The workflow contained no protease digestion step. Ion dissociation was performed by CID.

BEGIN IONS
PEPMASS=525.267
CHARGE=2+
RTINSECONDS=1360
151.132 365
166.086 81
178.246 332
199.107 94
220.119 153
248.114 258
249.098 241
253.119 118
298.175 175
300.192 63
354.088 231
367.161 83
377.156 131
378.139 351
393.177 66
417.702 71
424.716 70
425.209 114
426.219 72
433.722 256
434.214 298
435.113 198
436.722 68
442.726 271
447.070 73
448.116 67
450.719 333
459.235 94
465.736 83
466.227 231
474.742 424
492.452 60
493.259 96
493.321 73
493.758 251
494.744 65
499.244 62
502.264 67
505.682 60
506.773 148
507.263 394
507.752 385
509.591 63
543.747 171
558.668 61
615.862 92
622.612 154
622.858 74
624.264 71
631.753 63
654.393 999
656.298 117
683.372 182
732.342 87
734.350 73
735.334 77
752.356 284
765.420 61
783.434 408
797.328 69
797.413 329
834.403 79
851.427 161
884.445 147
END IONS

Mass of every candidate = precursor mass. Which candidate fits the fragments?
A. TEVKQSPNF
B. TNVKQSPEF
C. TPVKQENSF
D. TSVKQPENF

Final answer: C, TPVKQENSF. In terms of matched b and y ions, the counts are 4 for A, 4 for B, 14 for C and 4 for D.

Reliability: near certain
Peaks accounted for:
y_1	166.086
b_2	199.107
y_2	253.119
b_3	298.175
y_3	367.161
y_7-NH3++	417.702
y_7++	426.219
b_8-H2O++	433.722
b_8-NH3++	434.214
b_8++	442.726
y_8-H2O++	465.736
y_8-NH3++	466.227
y_8++	474.742
y_5	624.264
b_6	683.372
y_6-H2O	734.350
y_6-NH3	735.334
y_6	752.356
b_7	797.413
y_7-NH3	834.403
y_7	851.427
b_8	884.445